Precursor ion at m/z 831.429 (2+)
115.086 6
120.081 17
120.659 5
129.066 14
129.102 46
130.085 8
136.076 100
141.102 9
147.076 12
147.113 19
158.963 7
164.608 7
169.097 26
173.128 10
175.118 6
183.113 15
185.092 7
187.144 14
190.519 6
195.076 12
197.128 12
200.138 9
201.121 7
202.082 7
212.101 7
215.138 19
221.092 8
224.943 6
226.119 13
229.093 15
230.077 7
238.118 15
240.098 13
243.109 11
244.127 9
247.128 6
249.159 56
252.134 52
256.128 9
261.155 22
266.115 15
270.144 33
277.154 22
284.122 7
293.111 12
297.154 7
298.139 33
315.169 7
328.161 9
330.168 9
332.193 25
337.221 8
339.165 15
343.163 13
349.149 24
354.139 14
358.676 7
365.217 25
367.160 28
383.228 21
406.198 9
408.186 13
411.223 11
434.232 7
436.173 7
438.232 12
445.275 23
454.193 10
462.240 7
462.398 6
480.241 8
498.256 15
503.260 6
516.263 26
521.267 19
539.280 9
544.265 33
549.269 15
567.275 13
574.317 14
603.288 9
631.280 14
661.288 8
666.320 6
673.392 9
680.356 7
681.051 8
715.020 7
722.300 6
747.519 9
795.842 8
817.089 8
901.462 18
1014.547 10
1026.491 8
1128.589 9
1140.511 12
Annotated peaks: 136.076: Imm-Y | 249.159: a(2) | 129.102: y(1)-18 | 332.193: y(3) | 445.275: y(4) | 277.154: b(2) | 261.155: y(2) | 147.113: y(1) | 901.462: y(8) | 631.280: b(5)-17 | 574.317: y(5) | 1014.547: y(9) | 244.127: y(2)-17 | 406.198: b(3) | 1128.589: y(10) | 328.161: NNV internal | 673.392: y(6) | 130.085: y(1)-17 | 315.169: y(3)-17
Best match: IYEQNINNVELANK
Probability correct: 99%
Bonds covered: 11 of 13 | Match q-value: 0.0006 | Source protein: PH domain-containing protein (PF3D7_1141300, Q8IHV2) | Taxon: Plasmodium falciparum | Neutral mass: 1660.843 Da | Residues whose order the peaks leave open: I1-Y2

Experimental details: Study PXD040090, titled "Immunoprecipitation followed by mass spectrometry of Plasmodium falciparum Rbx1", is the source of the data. Sampled organism(s): Plasmodium falciparum 3D7. Experimental condition: genotype: episomal PfRbx1-myc expression; treatment: Myc-Trap immunoprecipitation; extract: anti-Myc immunoprecipitate eluate. Digestion enzyme: trypsin. Acquired on Q Exactive HF with HCD.